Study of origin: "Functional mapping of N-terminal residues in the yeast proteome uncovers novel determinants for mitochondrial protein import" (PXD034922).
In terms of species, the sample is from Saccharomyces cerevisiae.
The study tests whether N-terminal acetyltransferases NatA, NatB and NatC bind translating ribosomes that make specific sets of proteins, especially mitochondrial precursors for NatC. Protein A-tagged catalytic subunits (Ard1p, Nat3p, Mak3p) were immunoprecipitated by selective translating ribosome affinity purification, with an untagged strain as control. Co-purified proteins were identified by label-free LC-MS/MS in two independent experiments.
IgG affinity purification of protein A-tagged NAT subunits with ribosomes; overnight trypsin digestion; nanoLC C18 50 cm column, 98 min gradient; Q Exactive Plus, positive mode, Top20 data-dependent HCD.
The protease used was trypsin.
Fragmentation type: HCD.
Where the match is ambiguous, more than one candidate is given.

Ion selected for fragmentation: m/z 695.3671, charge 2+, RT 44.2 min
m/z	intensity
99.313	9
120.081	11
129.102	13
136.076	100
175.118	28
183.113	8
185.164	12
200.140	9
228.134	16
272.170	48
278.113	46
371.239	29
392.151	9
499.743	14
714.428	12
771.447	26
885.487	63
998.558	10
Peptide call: YNNLNGPFVVPR
Probability: 0.99
Modified residues: none | Elemental formula: C64H96N18O17 | Theoretical neutral mass: 1388.7201 Da | Precursor error: -0.3 ppm | Explained intensity: 85% | Cleavages seen: 8 of 11 | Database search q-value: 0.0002 | Observed mass: 1388.720 Da
Interpreted peaks: y1 +R 175.118, y2 +P 272.170, y3 +V 371.239, y6 +PFV 714.428, y7 +G 771.447, y8 +N 885.487, b2 +YN 278.113, b3 +N 392.151, int NL-CO 200.140, int NL 228.134, imm. F 120.081, imm. Y 136.076